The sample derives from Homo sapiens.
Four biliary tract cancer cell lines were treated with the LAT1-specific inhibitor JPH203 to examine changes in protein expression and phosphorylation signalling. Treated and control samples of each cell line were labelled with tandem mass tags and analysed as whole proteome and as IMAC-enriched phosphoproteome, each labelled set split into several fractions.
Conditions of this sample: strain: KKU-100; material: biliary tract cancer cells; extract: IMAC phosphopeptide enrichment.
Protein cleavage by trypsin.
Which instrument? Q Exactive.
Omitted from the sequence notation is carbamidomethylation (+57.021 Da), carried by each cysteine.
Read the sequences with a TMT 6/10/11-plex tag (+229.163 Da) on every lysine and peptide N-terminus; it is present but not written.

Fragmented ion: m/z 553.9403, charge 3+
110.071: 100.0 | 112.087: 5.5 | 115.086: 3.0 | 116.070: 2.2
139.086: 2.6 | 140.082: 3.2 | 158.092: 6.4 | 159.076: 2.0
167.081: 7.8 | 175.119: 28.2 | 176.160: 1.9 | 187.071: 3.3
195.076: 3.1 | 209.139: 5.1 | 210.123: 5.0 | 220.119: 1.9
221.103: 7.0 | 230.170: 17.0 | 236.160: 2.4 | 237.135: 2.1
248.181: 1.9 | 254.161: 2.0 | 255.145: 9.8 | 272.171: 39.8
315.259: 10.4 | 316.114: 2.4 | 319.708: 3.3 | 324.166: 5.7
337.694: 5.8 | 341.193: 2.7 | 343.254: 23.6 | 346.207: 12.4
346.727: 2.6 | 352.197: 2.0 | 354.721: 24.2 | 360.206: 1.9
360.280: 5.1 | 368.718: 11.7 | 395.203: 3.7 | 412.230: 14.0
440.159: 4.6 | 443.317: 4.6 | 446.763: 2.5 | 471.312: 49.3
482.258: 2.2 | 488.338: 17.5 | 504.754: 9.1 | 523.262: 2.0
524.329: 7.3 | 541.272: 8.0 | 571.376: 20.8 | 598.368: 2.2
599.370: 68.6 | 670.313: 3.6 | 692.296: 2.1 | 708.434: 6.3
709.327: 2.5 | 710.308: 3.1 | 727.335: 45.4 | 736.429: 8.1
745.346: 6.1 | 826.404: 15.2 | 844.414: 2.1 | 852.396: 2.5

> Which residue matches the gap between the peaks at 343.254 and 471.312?
The step is 128.058; glutamine (Q) has residue mass 128.059 and matches it.

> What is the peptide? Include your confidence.
IQQHVGEEAS(ph)PR [0.99]

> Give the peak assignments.
110.07 [H immonium]; 599.37 [b3]; 471.31 [b2]; 727.34 [y7-H3PO4]; 272.17 [y2]; 175.12 [y1]; 343.25 [b1]; 571.38 [a3]; 230.17 [tag ion]; 826.40 [y8-H3PO4]; 412.23 [y4-H3PO4]; 368.72 [b4 2+]; 315.26 [a1]; 255.15 [y2-NH3]; 736.43 [b4]; 541.27 [y5-H3PO4]; 158.09 [y1-NH3]; 708.43 [a4]; 112.09 [R-NH3 immonium]; 209.14 [int. HV-CO]; 443.32 [a2]; 670.31 [y6-H3PO4]; 187.07 [int. GE]; 341.19 [y3-H3PO4]; 446.76 [b6 2+]; 316.11 [int. GEE]; 237.14 [int. HV]; 254.16 [y2-H2O]; 159.08 [int. GE-CO]; 360.21 [b4-NH3 2+]

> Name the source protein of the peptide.
Rho guanine nucleotide exchange factor 40 (ARHGEF40, Q8TER5), residues 952 to 963.